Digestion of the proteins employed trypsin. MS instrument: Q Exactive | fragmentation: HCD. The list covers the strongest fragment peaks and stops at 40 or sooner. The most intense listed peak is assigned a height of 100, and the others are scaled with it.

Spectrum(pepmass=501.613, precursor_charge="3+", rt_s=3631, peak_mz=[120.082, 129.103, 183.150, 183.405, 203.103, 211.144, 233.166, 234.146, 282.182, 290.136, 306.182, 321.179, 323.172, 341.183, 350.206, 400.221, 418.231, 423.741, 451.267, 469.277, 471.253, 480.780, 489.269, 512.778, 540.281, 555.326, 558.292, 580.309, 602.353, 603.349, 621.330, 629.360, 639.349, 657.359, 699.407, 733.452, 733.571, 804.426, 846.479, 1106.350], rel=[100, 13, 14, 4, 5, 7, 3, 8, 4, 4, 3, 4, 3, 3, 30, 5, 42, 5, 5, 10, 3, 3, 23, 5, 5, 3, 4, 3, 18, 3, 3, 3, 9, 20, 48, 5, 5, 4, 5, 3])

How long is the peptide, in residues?
Length: 15 residues.

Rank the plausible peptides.
STKGPSVFPLAPSSK (confidence 99%)

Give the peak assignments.
234.146 y2
321.179 y3
418.231 y4
489.269 y5
602.353 y6
699.407 y7
350.206 y7 2+
846.479 y8
423.741 y8 2+
471.253 b5
558.292 b6
657.359 b7
804.426 b8
129.103 y1-H2O
400.221 y4-H2O
540.281 b6-H2O
639.349 b7-H2O
629.360 a7
183.150 PL-CO internal
211.144 PL internal
282.182 PLA internal
341.183 GPSV internal
120.082 imm. F

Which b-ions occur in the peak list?
b5, b6, b7 and b8.

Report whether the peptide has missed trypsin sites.
Yes: after K3 (1 in all).

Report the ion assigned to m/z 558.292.
m/z 558.292: b6, the first 6 residues (STKGPS), charge 1+.